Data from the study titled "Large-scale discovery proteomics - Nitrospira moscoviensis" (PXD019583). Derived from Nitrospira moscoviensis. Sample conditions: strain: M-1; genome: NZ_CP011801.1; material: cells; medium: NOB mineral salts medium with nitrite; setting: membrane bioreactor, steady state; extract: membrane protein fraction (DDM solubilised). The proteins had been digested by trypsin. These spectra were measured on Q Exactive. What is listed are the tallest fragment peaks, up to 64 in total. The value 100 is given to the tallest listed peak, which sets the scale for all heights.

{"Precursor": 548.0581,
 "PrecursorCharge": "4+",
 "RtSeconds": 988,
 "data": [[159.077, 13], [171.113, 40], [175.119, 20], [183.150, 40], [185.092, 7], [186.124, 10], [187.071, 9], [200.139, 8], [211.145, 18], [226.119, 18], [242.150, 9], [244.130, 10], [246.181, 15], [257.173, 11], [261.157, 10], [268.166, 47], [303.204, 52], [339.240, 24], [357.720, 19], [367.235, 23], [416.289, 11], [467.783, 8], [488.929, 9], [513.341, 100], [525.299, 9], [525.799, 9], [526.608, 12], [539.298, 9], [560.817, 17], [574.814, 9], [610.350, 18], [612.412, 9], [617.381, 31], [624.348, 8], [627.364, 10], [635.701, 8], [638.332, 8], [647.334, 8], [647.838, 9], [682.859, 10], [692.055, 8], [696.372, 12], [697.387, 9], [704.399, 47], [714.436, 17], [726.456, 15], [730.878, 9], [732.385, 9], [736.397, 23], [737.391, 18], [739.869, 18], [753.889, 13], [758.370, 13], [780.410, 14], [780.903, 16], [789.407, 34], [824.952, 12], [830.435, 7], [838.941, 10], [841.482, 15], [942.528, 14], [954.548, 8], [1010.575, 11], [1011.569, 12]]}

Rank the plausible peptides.
VADKQIRIEGHTDNVPIGVK, 99%

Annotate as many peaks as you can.
513.34 y5; 303.20 y3; 268.17 internal PIG; 171.11 b2; 789.41 b14++; 367.24 internal VPIG; 726.46 y7; 246.18 y2; 841.48 y8; 780.41 b14-H2O++; 942.53 y9; 526.61 b14+++; 257.17 y5++; 416.29 y4; 838.94 b15++; 697.39 y19+++; 732.39 b13++; 612.41 y6; 624.35 b11++; 830.44 b15-NH3++